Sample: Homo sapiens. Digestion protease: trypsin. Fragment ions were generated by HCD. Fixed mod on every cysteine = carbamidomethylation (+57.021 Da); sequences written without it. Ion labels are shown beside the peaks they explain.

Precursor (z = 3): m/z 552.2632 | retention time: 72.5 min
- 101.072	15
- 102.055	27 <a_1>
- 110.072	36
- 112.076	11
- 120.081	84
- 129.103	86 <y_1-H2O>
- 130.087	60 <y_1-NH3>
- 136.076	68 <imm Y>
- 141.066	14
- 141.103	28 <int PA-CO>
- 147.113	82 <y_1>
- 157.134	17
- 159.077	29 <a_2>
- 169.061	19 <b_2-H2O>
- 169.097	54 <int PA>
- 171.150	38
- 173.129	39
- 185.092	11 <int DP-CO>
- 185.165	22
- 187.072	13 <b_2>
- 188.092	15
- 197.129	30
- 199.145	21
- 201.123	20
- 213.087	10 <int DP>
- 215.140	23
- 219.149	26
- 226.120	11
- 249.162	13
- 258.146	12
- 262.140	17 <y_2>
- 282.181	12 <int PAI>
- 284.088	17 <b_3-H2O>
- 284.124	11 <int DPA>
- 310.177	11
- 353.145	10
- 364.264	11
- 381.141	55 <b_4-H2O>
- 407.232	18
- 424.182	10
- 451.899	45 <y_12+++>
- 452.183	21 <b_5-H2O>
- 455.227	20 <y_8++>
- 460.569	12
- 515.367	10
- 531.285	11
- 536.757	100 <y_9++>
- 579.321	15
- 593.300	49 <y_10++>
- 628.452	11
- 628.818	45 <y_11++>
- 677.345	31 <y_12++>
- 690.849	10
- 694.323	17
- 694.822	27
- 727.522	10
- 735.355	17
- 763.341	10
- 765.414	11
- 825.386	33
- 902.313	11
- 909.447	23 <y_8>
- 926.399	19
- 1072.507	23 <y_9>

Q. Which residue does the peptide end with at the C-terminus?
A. K (lysine).

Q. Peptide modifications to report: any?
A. No modifications to list.

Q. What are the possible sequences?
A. EGDPAIYAERAGYDK (0.99)